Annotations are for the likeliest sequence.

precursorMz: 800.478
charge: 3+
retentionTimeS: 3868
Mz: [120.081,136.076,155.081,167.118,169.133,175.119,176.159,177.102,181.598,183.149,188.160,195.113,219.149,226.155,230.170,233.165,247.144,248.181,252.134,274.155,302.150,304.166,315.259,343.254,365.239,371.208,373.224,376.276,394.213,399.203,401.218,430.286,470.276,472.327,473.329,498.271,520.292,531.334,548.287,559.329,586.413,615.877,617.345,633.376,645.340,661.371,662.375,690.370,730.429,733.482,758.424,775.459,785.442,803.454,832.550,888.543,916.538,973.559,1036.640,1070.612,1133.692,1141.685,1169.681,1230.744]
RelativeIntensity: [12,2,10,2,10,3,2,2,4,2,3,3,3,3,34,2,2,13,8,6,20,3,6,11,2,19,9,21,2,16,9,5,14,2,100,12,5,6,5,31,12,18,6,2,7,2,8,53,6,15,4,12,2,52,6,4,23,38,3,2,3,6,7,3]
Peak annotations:
473.329	y2
690.370	b4
803.454	b5
973.559	b7
230.170	tag ion
559.329	b3
916.538	b6
376.276	y1
302.150	PGF internal
615.877	y9++
399.203	PPGF internal
733.482	y4
498.271	PPGFV internal
120.081	imm. F
586.413	y3
775.459	a5
343.254	b1
155.081	GP internal
401.218	PGFV internal
662.375	a4
252.134	PPG internal
645.340	PPGFVF internal
1169.681	b9
1141.685	a9
531.334	a3
315.259	a1
832.550	y5
548.287	PGFVF internal
430.286	b2
888.543	a6
219.149	FV-CO internal
1036.640	y7
304.166	GFV internal
1133.692	y8
1230.744	y9
195.113	PP internal
1070.612	b8
247.144	FV internal
785.442	b5-H2O
167.118	PP-CO internal
394.213	FVF internal
661.371	PGFVFL internal
Rank 1: (tmt)-ISEMLLGPVPPGFVFLPK(tmt) (99%)
Modifications: a TMT 6/10/11-plex tag on the N-terminus and a TMT 6/10/11-plex tag on K18; Monoisotopic mass: 2398.4104 Da; Bonds covered: 16 of 17; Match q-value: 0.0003; Species: Rattus norvegicus

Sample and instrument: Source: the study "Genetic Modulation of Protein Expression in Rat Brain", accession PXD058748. The sample is from Rattus norvegicus. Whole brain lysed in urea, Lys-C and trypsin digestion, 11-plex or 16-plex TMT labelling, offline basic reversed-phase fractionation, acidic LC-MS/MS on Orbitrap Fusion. Conditions of this sample: material: whole brain. Protein cleavage by trypsin. Instrument: Orbitrap Fusion (fragmentation by HCD).